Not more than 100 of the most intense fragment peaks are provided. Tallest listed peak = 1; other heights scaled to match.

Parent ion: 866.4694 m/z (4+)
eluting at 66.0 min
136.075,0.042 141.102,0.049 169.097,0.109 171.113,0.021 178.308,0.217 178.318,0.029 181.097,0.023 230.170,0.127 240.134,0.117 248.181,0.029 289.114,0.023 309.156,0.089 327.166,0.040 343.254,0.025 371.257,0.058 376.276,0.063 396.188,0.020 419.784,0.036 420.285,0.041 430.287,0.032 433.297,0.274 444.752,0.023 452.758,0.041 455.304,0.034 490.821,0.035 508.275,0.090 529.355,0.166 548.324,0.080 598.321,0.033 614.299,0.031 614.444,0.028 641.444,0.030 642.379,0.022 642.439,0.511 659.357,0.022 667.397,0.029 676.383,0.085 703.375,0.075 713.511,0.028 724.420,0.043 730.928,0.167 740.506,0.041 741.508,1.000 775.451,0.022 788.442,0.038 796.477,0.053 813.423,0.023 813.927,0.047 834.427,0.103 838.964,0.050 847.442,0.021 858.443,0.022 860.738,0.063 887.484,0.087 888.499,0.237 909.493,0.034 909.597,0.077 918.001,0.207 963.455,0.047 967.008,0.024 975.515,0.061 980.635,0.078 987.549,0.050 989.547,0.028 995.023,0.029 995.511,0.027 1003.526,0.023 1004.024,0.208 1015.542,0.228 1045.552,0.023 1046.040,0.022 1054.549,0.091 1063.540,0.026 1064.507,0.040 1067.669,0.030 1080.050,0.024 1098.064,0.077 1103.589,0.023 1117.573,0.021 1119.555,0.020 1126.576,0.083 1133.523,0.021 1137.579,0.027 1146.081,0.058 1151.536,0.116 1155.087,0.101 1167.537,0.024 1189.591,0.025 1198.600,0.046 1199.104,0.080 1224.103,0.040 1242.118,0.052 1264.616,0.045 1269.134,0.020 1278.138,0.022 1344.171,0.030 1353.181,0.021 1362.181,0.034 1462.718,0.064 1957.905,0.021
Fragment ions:
376.276: y1
433.297: y2
548.324: y3
676.383: y4
775.451: y5
888.499: y6
444.752: y6(2+)
989.547: y7
1103.589: y8
730.928: y9(2+)
788.442: y10(2+)
838.964: y11(2+)
918.001: y13(2+)
975.515: y14(2+)
1004.024: y15(2+)
1054.549: y16(2+)
703.375: y16(3+)
1098.064: y17(2+)
1126.576: y18(2+)
1155.087: y19(2+)
1198.600: y20(2+)
1242.118: y21(2+)
343.254: b1
430.287: b2
529.355: b3
642.439: b4
741.508: b5
909.597: b7
980.635: b8
1067.669: b9
659.357: y4-17
909.493: y13-17(2+)
967.008: y14-17(2+)
995.023: y15-18(2+)
995.511: y15-17(2+)
1045.552: y16-18(2+)
1046.040: y16-17(2+)
1117.573: y18-18(2+)
1146.081: y19-18(2+)
1189.591: y20-18(2+)
1269.134: y22-17(2+)
614.444: a4
713.511: a5
141.102: internal-PA-28
169.097: internal-PA
240.134: internal-PAA
289.114: internal-SSGG
327.166: internal-PAAS
230.170: cleaved tag
1199.104: y20(2+) iso1
Call: [TMT6plex]-LSVIVPAASSGGSTGDGTTDK[TMT6plex]NTP[Oxidation]VQDGK[TMT6plex]
Confidence in the match: fairly confident
Modified residues: a TMT 6/10/11-plex tag on the N-terminus, a TMT 6/10/11-plex tag on K21, oxidation on P24 and a TMT 6/10/11-plex tag on K29; Elemental formula: C138[13C]12H251N36[15N]3O53; Theoretical neutral mass: 3461.8458 Da; Error: +0.8 ppm; Intensity explained: 67%; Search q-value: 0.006; Protein match: (thale cress) hypothetical protein (At1g72230, A0A178W4J6); Position in protein: 113-141; Organism: Arabidopsis thaliana

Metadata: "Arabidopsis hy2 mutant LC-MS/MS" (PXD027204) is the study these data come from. organism=Arabidopsis thaliana. Experimental condition: strain: Col-4; material: seedlings; genotype: wild type; medium: half-strength Murashige and Skoog, 1% sucrose, agar; fraction: 5. Peptides were produced with trypsin as the protease. Instrument = Orbitrap Fusion Lumos; fragmentation = HCD.